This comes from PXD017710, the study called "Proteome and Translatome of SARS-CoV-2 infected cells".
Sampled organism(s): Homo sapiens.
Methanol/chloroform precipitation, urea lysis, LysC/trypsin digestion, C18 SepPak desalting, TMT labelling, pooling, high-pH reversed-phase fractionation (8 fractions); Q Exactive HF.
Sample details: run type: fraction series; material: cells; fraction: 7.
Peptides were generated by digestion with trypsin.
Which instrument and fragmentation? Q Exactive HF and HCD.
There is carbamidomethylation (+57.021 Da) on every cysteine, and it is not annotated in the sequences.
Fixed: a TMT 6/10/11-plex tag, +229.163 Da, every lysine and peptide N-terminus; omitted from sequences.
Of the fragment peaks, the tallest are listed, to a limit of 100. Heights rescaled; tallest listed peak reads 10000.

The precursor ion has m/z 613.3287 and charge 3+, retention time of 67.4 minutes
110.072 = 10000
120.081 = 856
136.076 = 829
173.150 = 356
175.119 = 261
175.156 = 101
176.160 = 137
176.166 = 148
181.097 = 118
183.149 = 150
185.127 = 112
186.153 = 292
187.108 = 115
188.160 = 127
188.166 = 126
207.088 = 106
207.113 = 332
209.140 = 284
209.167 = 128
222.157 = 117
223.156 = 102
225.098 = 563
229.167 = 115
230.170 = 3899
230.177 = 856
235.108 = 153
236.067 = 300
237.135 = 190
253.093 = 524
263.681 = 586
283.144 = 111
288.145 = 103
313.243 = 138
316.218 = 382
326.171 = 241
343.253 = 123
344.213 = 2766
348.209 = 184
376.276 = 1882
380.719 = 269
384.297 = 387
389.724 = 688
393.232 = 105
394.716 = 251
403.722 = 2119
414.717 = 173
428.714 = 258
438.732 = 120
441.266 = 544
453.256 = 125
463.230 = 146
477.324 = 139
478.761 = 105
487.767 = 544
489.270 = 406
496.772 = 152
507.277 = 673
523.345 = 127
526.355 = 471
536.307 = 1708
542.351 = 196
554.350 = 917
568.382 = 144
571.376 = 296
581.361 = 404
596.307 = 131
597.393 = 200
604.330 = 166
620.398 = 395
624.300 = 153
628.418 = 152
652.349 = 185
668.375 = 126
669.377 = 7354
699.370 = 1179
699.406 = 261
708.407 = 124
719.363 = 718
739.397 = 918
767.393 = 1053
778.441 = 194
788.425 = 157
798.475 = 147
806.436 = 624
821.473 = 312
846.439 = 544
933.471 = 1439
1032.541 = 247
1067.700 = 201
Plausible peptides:
#1 NPIDHVSFYCK (high)
PTMs: only the fixed ones
Formula: C78[13C]8H130N18[15N]2O22S
Calculated monoisotopic mass: 1836.9598 Da
Bonds covered: 10 of 10
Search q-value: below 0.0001
Protein: Deoxynucleoside triphosphate triphosphohydrolase SAMHD1 (SAMHD1, Q9Y3Z3)
Species: Homo sapiens
Peak assignments:
ion	m/z
y1+	376.276
y2+	536.307
y3+	699.370
y4+	846.439
y5+	933.471
y6+	1032.541
b1+	344.213
b2+	441.266
b3+	554.350
b4+	669.377
b5+	806.436
b5++	403.722
b6++	453.256
b7++	496.772
b4-NH3+	652.349
b5-H2O+	788.425
b5-H2O++	394.716
b7-H2O++	487.767
a1+	316.218
a3+	526.355
a5+	778.441
int. VS	187.108
int. SF-CO	207.113
int. HV-CO	209.140
int. DH-CO	225.098
int. SF	235.108
int. HV	237.135
int. DH	253.093
int. PID	326.171
int. PIDH	463.230
Imm-H	110.072
Imm-F	120.081
Imm-Y	136.076
cleaved tag	230.170